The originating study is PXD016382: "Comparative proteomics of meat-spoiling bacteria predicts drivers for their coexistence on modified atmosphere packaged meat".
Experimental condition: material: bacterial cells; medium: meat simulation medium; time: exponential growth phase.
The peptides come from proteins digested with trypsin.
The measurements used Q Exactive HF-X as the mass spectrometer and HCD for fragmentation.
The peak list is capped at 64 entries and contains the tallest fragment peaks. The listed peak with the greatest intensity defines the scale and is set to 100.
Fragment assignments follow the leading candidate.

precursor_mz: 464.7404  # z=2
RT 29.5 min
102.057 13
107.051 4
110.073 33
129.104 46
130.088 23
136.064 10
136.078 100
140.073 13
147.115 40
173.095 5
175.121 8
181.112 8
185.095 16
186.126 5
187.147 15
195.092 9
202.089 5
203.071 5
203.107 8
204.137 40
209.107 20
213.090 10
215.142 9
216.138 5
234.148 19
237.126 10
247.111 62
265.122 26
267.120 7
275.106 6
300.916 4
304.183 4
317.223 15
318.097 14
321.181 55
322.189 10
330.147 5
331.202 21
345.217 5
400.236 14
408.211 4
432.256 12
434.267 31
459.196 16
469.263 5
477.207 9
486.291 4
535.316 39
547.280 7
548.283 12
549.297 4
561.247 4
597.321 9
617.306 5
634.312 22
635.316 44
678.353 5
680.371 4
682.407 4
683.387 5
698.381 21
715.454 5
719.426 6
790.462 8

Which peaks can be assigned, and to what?
a1	102.057
y1-H2O	129.104
y1-NH3	130.088
imm. Y	136.078
y1	147.115
a2	203.107
b2-H2O	213.090
y2-H2O	216.138
y2	234.148
y3	321.181
y4	434.267
b4-H2O	477.207
y5	535.316
y6-H2O	680.371
y6	698.381

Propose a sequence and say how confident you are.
{"ETYTISSK": "99%"}
Apparently also in the isolation window: HAIFQPSK, charge 2, m/z 464.26; its peaks: b2 209.107, b3 322.189, y3 331.202, b4 469.263, b5 597.321, y7 790.462